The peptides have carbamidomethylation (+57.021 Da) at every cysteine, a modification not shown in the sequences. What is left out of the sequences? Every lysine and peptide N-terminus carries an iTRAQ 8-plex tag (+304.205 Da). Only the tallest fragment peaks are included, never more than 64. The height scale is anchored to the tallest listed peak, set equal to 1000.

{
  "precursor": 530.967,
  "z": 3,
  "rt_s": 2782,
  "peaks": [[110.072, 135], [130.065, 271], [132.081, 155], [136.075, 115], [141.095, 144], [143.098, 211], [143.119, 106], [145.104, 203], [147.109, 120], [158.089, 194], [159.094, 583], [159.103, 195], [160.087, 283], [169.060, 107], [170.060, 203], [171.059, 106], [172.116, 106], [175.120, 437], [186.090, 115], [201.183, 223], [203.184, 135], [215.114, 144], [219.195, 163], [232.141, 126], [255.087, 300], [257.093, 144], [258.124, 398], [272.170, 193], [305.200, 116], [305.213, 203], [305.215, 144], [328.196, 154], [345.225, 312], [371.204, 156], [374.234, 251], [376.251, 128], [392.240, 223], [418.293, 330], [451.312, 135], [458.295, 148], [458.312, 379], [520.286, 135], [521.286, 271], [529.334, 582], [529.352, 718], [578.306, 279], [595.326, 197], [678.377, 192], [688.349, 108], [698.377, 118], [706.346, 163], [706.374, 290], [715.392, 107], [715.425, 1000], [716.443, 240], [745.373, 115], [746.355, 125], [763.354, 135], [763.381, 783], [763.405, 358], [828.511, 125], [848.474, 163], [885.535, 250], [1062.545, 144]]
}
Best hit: SEGQGIWALLGR (prob. 99%)
PTMs: only the fixed ones
Calculated mass: 1589.8832 Da
Matched intensity: 49%
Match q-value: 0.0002
Protein: PHD finger protein 14 (Phf14, Q9D4H9)
Location: 670-681
Measured neutral mass: 1589.879 Da
Peak assignments: 175.120 [y1 +R]; 232.141 [y2 +G]; 345.225 [y3 +L]; 458.312 [y4 +L]; 529.352 [y5 +A]; 715.425 [y6 +W]; 828.511 [y7 +I]; 885.535 [y8 +G]; 392.240 [b1 +S]; 521.286 [b2 +E]; 578.306 [b3 +G]; 706.374 [b4 +Q]; 763.381 [b5 +G]; 1062.545 [b7 +IW]; 215.114 [y2-NH3]; 328.196 [y3-NH3]; 688.349 [b4-H2O]; 745.373 [b5-H2O]; 746.355 [b5-NH3]; 678.377 [a4]; 258.124 [int(WA)]; 159.094 [Imm-W]; 305.213 [tag ion]

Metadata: The sample is from Mus musculus. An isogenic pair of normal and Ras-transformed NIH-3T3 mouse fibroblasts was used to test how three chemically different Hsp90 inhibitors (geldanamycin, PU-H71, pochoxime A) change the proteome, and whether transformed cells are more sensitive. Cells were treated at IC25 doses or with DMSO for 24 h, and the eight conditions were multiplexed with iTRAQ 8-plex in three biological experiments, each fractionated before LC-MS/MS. Sample details: material: cultured fibroblast cells; time: 24 h treatment; medium: DMEM with 10% fetal bovine serum; mixed in run: normal NIH-3T3 and Ras-transformed NIH-3T3 cells treated with vehicle (DMSO), geldanamycin, PU-H71 or pochoxime A. Proteins were cut into peptides with trypsin. Instrument for these spectra: TripleTOF 5600.